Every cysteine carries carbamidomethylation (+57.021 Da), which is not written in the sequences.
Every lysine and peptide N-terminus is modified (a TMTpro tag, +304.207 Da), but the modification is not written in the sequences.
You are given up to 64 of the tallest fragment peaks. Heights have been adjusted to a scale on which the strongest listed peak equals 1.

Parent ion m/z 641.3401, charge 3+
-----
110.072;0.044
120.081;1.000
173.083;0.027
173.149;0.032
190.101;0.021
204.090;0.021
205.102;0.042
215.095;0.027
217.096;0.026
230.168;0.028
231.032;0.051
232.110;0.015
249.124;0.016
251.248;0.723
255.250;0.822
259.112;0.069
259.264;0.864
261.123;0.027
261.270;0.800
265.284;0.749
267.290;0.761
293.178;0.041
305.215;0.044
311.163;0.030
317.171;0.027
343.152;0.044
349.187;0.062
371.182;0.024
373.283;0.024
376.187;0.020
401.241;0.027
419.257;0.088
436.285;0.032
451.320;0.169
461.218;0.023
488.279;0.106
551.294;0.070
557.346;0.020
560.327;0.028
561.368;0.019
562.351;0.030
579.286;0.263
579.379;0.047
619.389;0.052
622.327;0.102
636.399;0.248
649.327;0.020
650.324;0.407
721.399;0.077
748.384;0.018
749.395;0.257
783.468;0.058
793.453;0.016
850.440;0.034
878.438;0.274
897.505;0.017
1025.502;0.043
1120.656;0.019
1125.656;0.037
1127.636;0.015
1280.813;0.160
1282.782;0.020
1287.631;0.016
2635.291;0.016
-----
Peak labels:
y1 +K 451.320
y2 +Q 579.379
y3 +G 636.399
y4 +F 783.468
y5 +N 897.505
b1 +N 419.257
b2 +C 579.286
b3 +A 650.324
b4 +V 749.395
b5 +E 878.438
b6 +F 1025.502
y2-H2O 561.368
y2-NH3 562.351
a2 551.294
a3 622.327
a4 721.399
a5 850.440
internal VEF 376.187
immonium F 120.081
whole tag 305.215
Top candidate: NCAVEFNFGQK
How sure: 0.99
Modified residues: only the fixed ones; Matched intensity: 35%; Cleavages seen: 10 of 10

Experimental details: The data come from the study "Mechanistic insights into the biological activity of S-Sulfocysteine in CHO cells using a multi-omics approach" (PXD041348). The material is from Cricetulus griseus. The sample: run type: fraction series; strain: CHO-K1 GS; material: cells; extract: tryptic peptides, high pH reversed-phase fraction; fraction: fraction 3. Protease for the digest: trypsin. Spectrometer: timsTOF Pro.